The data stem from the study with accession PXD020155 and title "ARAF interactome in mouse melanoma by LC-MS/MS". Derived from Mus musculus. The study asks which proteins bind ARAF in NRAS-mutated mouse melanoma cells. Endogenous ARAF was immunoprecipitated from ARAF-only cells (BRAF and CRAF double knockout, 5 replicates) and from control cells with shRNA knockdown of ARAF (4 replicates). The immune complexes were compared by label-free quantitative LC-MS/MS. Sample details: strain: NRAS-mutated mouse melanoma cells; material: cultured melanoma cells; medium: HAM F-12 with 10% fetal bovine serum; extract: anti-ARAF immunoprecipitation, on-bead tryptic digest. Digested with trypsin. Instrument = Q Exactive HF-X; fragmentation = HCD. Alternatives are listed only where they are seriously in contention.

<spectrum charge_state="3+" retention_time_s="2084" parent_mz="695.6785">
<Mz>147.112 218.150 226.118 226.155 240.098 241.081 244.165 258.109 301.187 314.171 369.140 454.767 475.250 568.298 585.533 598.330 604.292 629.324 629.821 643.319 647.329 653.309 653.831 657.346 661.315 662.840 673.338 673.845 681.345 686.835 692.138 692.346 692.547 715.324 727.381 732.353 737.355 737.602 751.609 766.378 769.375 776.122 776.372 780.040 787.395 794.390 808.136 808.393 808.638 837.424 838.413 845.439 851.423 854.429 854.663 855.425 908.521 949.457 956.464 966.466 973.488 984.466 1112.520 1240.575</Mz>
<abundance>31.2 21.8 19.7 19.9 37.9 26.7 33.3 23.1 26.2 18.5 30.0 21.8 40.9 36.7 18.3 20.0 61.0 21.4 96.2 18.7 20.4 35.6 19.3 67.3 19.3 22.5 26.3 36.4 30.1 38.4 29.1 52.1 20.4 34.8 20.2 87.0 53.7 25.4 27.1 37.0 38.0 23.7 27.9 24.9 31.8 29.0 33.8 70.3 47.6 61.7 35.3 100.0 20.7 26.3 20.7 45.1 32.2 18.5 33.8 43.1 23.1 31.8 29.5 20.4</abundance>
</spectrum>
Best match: EEQQRLAEQQLQEEQAK, very high, 98%
Formula: C85H141N27O34; Error: +0.1 ppm; Share of listed intensity explained: 39%; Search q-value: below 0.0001; Organism: Mus musculus; Neutral mass: 2084.014 Da; Order taken from the database: E1-A7, E14-Q15
Peaks accounted for: 845.44 -> y7+, 732.35 -> y6+, 837.42 -> b7-H2O+, 604.29 -> y5+, 855.43 -> b7+, 966.47 -> b8-H2O+, 475.25 -> y4+, 766.38 -> b6-H2O+, 653.31 -> b5-H2O+, 838.41 -> b7-NH3+, 715.32 -> y6-NH3+, 956.46 -> y8-NH3+, 984.47 -> b8+, 147.11 -> y1+, 369.14 -> b3-H2O+, 1112.52 -> b9+, 241.08 -> b2-H2O+, 973.49 -> y8+, 218.15 -> y2+, 1240.58 -> b10+, 314.17 -> int(LAE)